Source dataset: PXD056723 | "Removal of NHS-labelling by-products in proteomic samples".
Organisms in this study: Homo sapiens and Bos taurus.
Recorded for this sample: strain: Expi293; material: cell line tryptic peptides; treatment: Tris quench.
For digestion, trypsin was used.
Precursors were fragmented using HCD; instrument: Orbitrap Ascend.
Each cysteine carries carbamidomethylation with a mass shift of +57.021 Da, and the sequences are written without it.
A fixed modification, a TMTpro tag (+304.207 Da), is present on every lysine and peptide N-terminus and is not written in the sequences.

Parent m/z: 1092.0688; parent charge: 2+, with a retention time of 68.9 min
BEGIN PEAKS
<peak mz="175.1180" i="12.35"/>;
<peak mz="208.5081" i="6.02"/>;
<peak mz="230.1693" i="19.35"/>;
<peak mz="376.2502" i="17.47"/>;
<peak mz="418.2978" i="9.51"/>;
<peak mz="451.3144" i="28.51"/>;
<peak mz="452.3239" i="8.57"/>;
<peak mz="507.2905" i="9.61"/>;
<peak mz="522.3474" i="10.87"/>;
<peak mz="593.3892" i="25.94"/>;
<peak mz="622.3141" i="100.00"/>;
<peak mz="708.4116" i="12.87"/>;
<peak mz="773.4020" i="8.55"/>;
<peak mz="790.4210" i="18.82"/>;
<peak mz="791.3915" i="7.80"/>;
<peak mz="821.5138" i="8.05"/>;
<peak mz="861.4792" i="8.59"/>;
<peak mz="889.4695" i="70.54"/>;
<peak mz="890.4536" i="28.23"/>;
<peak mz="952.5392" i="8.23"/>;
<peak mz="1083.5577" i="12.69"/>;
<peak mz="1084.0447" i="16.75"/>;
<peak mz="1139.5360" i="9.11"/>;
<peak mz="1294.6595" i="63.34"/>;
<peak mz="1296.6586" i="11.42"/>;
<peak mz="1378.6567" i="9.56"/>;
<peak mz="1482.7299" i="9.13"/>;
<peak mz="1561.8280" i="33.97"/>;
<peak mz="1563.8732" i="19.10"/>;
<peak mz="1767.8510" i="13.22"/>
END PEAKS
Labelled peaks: b1 (376.2502), y1 (451.3144), b2 (507.2905), y2 (522.3474), y3 (593.3892), b3 (622.3141), y4 (708.4116), b5 (790.4210), y5 (821.5138), a6 (861.4792), b6 (889.4695), y6 (952.5392), p-NH3²⁺ (1083.5577), y9 (1294.6595), y12 (1561.8280)
Plausible peptides:
#1 AMDPAVPNMMIDAAK: almost certain
Modifications: only the fixed ones | Molecular formula: C82[13C]14H161N19[15N]4O27S3 | Error: -9.8 ppm | Precursor neutral mass: 2182.123 Da | Order not shown by the fragments: P4-A5, P7-M9